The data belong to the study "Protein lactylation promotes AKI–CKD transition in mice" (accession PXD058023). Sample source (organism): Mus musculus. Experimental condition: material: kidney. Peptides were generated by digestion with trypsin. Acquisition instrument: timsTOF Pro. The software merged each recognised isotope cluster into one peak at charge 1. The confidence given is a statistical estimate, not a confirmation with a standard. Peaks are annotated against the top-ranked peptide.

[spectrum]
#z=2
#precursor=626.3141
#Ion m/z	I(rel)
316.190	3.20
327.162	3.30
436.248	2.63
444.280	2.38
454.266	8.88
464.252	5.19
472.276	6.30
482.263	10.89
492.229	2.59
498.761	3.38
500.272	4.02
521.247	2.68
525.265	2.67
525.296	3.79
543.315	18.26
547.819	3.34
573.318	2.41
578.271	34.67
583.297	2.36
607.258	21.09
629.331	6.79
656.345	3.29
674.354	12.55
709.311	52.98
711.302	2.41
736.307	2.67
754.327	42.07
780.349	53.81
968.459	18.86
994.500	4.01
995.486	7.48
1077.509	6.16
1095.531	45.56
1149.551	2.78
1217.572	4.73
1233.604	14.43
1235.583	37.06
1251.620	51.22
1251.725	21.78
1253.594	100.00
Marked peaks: 521.25 y4, 578.27 y5, 709.31 y6, 780.35 y7, 1095.53 y9, 472.28 b4, 543.32 b5, 674.35 b6, 1077.51 b10, 454.27 b4-H2O, 656.35 b6-H2O, 444.28 a4, 1251.62 precursor
First choice: GVTK[+86.0368]AMGTMNR
Match confidence: 85%
Mods: hydroxyisobutyrylation on K4
Chemical formula: C50H90N16O17S2
Share of listed intensity explained: 47%
Cleavages seen: 6 of 10
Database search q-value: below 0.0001
Measured neutral mass: 1250.614 Da